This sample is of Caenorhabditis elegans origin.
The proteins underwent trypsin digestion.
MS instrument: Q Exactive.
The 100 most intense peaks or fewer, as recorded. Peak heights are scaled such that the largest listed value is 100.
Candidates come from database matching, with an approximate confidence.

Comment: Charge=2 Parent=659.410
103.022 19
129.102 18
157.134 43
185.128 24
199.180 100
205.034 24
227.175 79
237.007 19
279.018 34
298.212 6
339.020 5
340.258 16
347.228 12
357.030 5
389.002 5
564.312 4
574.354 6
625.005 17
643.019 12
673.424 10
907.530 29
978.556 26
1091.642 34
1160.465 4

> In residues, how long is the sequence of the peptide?
Length: 12 residues.

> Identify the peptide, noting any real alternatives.
#1 IILASFVNILSK	0.99

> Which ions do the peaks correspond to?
{"347.228": "y3+ +LSK", "574.354": "y5+ +NI", "673.424": "y6+ +V", "907.530": "y8+ +SF", "978.556": "y9+ +A", "1091.642": "y10+ +L", "227.175": "b2+ +II", "340.258": "b3+ +L", "129.102": "y1-H2O+", "199.180": "a2+", "157.134": "int LA-CO", "185.128": "int LA", "298.212": "int ILA"}

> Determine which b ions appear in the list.
b2 and b3.

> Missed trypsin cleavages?
The peptide contains none.